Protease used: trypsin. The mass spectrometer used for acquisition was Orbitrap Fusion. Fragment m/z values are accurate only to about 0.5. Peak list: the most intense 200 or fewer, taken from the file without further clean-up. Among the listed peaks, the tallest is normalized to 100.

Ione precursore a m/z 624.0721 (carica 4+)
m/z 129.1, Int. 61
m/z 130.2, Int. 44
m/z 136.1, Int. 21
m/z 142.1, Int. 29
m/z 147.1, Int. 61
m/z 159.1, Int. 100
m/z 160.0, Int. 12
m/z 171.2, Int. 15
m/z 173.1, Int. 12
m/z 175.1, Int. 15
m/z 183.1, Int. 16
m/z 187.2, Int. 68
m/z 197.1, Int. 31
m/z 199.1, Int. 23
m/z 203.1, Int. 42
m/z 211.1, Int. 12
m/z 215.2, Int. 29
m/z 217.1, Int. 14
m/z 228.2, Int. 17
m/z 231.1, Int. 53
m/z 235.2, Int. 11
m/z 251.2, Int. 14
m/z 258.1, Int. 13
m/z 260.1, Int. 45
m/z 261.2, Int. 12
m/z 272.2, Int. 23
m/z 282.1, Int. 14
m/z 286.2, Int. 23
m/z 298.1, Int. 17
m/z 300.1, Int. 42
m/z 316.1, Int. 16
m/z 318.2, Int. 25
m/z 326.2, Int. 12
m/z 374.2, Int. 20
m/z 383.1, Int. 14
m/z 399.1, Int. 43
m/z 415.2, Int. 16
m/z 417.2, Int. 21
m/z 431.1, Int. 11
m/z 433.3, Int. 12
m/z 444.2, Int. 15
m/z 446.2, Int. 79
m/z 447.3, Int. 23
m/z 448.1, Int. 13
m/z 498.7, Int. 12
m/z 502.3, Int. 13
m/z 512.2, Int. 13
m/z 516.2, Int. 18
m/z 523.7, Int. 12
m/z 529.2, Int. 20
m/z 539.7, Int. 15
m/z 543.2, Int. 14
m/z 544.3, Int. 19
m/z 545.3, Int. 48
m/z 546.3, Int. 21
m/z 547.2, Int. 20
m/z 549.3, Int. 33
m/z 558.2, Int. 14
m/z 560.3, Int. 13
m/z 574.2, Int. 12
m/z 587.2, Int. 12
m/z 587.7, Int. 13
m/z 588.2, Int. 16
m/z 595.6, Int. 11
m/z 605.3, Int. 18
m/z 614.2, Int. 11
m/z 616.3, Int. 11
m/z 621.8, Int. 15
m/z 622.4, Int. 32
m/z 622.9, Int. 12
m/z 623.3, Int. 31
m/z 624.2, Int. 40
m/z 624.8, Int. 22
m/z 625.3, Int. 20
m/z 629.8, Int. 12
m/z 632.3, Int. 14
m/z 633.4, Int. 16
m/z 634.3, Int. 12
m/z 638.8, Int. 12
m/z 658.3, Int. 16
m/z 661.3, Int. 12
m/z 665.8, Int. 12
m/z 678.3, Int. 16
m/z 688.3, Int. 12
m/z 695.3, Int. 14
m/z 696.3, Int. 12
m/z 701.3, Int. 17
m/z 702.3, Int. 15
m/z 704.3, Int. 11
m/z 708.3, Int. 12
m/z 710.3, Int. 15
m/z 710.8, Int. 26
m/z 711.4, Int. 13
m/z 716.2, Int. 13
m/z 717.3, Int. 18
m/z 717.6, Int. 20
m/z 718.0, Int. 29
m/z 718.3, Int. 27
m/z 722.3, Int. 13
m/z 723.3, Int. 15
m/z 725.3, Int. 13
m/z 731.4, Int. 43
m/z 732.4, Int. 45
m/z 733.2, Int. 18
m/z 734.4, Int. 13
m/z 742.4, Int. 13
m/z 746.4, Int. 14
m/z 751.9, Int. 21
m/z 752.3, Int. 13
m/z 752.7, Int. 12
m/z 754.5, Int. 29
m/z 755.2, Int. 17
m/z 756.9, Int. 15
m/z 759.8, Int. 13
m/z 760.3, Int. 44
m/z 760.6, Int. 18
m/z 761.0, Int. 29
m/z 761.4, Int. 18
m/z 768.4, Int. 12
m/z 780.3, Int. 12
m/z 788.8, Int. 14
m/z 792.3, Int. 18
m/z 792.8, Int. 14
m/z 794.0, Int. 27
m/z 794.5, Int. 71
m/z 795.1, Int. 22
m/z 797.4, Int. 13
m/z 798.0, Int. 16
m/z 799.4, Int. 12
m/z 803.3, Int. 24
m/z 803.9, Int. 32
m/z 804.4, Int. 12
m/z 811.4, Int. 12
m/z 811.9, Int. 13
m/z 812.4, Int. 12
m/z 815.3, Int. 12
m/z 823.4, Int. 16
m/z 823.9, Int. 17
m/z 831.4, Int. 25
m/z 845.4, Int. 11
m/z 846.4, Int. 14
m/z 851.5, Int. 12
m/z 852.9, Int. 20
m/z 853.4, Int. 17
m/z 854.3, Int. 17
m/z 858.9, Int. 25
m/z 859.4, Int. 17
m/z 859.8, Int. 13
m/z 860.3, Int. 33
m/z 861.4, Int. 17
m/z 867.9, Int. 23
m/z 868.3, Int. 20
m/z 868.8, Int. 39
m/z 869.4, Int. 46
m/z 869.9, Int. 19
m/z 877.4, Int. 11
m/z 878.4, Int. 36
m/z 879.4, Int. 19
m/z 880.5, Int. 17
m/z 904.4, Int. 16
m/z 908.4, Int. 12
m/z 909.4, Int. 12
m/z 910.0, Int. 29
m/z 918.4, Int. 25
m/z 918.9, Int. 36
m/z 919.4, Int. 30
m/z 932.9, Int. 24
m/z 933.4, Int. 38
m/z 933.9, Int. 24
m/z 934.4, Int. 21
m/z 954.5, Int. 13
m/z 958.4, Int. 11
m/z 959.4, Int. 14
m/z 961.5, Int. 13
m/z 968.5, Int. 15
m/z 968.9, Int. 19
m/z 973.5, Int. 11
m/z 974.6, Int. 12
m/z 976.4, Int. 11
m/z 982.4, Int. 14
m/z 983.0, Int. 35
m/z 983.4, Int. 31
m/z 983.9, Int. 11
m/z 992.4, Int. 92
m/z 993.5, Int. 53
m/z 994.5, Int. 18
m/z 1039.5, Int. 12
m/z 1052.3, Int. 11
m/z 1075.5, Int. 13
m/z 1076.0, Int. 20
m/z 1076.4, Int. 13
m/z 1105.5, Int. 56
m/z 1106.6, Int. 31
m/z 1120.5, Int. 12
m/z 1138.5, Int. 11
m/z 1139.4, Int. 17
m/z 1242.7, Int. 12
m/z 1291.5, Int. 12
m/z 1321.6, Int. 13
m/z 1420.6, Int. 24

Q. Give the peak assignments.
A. W immonium (159.1) | y8 (992.4) | y3 (446.2) | a2 (187.2) | y1-H2O (129.1) | y1 (147.1) | y9 (1105.5) | y8 13C (993.5) | y4 (545.3) | y14(2+) (869.4) | y2 (260.1) | y6 (731.4) | y15(2+) (933.4) | y7 (878.4) | y16(2+) (983.0) | y9 13C (1106.6) | b2-H2O (197.1) | b2 (215.2) | y3 13C (447.3) | y4 13C (546.3) | Y immonium (136.1) | y7 13C (879.4) | y10(2+) (621.8) | b5-H2O (512.2) | y13(2+) (811.4) | b3-H2O (326.2) | y10 (1242.7) | b4 (431.1)

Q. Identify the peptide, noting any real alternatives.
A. {"ITESVVKDEYSHLNFGEVWLK": "almost certain"}

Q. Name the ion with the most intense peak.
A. Peak m/z 159.1 -> W immonium: the immonium ion of tryptophan.

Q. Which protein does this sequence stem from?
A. Aldehyde decarbonylase (Tery_2280, Q112R8), residues 156 to 176.

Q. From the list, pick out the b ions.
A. b2 and b4.

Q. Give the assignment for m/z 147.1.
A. The peak at m/z 147.1 is the ion y1, which here means the last residue (K), charge 1+.